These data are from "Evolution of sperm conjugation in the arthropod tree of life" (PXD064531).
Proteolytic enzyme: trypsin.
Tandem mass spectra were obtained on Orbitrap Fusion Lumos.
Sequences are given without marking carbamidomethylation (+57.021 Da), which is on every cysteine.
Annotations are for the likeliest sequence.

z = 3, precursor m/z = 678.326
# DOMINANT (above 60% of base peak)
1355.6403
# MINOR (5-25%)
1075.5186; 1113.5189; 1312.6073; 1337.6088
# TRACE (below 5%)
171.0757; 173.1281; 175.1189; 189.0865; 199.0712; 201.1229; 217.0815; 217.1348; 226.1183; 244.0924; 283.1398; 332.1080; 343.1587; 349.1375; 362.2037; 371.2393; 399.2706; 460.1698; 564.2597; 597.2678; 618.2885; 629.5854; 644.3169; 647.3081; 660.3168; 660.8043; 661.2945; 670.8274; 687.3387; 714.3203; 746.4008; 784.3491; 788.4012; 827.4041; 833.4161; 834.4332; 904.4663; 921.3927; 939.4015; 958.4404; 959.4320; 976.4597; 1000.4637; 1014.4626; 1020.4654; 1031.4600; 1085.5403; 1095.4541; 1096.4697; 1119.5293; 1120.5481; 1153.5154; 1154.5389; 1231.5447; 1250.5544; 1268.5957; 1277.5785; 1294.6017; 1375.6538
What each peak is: 362.2037 y3 | 687.3387 y6 | 1075.5186 y9 | 1375.6538 y12 | 217.0815 b2 | 332.1080 b3 | 460.1698 b4 | 958.4404 b9 | 199.0712 b2-H2O | 189.0865 a2
Proposed peptide: SEDQVVDGKPQYSTHIMV (0.85); none of these (0.15)
Modifications: none | Theoretical neutral mass: 2031.9572 Da | Bonds covered: 7 of 17 | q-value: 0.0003 | Measured neutral mass: 2031.956 Da | Peptide ends: one end was not made by the enzyme